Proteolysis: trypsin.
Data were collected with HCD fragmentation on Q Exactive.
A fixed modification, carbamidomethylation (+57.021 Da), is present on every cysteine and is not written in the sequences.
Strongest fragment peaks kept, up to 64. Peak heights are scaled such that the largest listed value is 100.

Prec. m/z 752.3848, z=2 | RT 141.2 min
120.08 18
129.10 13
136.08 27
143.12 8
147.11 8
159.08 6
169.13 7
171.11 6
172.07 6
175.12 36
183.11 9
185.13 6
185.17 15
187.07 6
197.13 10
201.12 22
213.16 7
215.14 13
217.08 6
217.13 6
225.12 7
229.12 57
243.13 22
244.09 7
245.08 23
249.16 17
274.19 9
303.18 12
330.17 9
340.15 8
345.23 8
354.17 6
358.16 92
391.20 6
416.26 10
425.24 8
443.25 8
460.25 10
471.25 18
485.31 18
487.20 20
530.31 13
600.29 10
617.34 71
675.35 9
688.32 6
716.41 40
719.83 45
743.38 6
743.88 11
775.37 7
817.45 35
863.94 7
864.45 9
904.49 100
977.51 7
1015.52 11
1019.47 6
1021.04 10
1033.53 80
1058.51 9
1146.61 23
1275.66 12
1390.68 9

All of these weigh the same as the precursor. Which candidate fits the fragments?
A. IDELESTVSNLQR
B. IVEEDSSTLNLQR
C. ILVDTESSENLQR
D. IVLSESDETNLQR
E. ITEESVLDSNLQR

(A)
Matching the b and y ions to the spectrum gives 16 for A, 8 for B, 5 for C, 6 for D and 7 for E.

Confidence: confident
Marked peaks: {"175.12": "y1", "201.12": "a2", "215.14": "internal EL-CO", "217.08": "internal ES", "225.12": "internal EL-H2O", "229.12": "b2", "243.13": "internal EL", "245.08": "internal DE", "303.18": "y2", "330.17": "a3", "340.15": "b3-H2O", "358.16": "b3", "416.26": "y3", "443.25": "a4", "471.25": "b4", "487.20": "internal DELE", "530.31": "y4", "600.29": "b5", "617.34": "y5", "716.41": "y6", "743.38": "parent-H2O²⁺", "743.88": "parent-NH3²⁺", "817.45": "y7", "904.49": "y8", "1015.52": "y9-H2O", "1033.53": "y9", "1146.61": "y10", "1275.66": "y11", "1390.68": "y12"}